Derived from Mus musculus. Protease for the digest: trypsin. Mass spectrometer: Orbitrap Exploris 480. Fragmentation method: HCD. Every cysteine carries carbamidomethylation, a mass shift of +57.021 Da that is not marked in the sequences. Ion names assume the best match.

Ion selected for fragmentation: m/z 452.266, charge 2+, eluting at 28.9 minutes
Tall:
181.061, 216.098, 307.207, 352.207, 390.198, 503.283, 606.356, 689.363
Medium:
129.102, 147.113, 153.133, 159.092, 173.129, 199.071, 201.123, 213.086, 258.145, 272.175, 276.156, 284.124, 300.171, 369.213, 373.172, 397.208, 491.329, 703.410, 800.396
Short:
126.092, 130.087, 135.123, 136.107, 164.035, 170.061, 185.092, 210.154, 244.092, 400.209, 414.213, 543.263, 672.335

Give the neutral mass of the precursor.
902.517 Da, i.e. (m/z − 1.00728) × 2.

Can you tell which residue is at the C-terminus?
The residue is lysine (K).

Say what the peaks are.
y1 (153.133); y2 (210.154); y3 (307.207); y5 (491.329); y6 (606.356); y7 (703.410); y7++ (352.207); b2 (201.123); y1-H2O (135.123); y1-NH3 (136.107); a2 (173.129); int(PDA) (284.124); int(PDAI) (397.208)

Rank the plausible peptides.
LSPDAIPGK(+6.02), probability 99%

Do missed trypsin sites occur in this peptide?
None present.

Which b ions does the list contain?
b2.

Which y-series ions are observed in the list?
y1, y2, y3, y5, y6 and y7.

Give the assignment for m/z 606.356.
At m/z 606.356 the ion is y6, which denotes the last 6 residues (DAIPGK), charge 1+.